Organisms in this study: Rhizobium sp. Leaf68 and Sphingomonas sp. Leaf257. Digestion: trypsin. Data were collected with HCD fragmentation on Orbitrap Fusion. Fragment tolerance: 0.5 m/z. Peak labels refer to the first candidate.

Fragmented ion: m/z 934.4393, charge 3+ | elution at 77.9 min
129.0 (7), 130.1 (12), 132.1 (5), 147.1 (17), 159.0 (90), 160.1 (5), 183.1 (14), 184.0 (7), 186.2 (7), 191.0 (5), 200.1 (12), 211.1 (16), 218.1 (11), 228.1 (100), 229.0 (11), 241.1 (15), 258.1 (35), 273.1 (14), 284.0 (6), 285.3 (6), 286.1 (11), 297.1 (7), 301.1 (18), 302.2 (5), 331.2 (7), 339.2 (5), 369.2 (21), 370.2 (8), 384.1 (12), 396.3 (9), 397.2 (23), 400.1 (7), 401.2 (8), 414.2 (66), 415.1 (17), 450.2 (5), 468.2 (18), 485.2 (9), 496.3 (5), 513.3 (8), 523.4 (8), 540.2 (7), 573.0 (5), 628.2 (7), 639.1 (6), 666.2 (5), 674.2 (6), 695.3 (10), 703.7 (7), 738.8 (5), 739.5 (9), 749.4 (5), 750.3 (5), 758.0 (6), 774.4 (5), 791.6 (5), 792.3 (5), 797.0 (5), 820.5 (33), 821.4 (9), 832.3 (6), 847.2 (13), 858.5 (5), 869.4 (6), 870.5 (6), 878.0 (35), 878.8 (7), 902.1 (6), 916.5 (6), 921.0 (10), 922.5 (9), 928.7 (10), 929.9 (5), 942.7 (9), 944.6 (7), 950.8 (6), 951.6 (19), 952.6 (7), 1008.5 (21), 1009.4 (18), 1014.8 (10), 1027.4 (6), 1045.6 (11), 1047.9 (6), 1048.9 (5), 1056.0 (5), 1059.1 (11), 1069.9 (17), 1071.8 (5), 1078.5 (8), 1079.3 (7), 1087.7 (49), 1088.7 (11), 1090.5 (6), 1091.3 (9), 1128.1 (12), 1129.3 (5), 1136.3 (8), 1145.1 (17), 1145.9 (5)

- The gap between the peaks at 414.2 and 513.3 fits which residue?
  Measured gap 99.1 versus residue mass 99.1: a match to valine (V).

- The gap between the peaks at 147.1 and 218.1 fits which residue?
  gap=71.0; residue=alanine (A); residue mass=71.0

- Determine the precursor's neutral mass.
  2800.296 Da, where the mass equals 3 times (m/z − 1.00728).

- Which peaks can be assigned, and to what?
  y1 +K 147.1
y2 +A 218.1
y3 +I 331.2
y8 944.6
y9 +T 1045.6
y9²⁺ 523.4
y12²⁺ +NDD 695.3
y13²⁺ +S 738.8
y14²⁺ +Y 820.5
y15²⁺ +D 878.0
y16²⁺ +F 951.6
y17²⁺ +N 1008.5
y18²⁺ +T 1059.1
y19²⁺ +G 1087.7
y20²⁺ +D 1145.1
b2 +LN 228.1
b3 +W 414.2
b4 +V 513.3
b5 +D 628.2
b19²⁺ 1128.1
y1-NH3 130.1
b2-NH3 211.1
b3-H2O 396.3
b3-NH3 397.2
a2 or y2-H2O 200.1
p-H2O³⁺ 928.7
immonium W 159.0
b3+i 415.1

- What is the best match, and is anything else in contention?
  LNWVDGTNFDYSNDDTQLRSEIAK, probability 99%